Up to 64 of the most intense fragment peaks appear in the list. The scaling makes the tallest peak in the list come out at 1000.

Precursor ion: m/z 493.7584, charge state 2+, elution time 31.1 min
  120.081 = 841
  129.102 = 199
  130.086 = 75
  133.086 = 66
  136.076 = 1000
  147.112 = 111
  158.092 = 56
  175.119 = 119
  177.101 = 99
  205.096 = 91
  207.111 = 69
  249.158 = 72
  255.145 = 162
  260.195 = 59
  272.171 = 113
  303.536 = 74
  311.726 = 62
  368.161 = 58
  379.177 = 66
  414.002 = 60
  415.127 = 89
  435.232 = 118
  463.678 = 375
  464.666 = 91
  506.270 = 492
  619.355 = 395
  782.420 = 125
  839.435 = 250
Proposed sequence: FGYLAYPR [near certain, 99%]
Monoisotopic mass: 985.5022 Da
Precursor error: +0.1 ppm
Species: Anncaliia algerae
Neutral mass: 985.502 Da
Order not fixed by the main ion series: none
Matched peaks:
y1	175.119
y2	272.171
y3	435.232
y4	506.270
y5	619.355
y6	782.420
y7	839.435
b2	205.096
b3	368.161
y1-NH3	158.092
y2-NH3	255.145
a2	177.101
imm. F	120.081
imm. Y	136.076

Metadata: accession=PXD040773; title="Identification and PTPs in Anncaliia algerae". Organism(s): Anncaliia algerae. The study sought new polar tube proteins of the microsporidian Anncaliia algerae. Polar tubes were purified from germinated spores, and their proteins were extracted in three ways (total extract, SDS extract, and sequential SDS then DTT extract) and identified by LC-MS/MS. Enzymatic digestion was performed using trypsin. Run on Q Exactive HF, fragmented with HCD.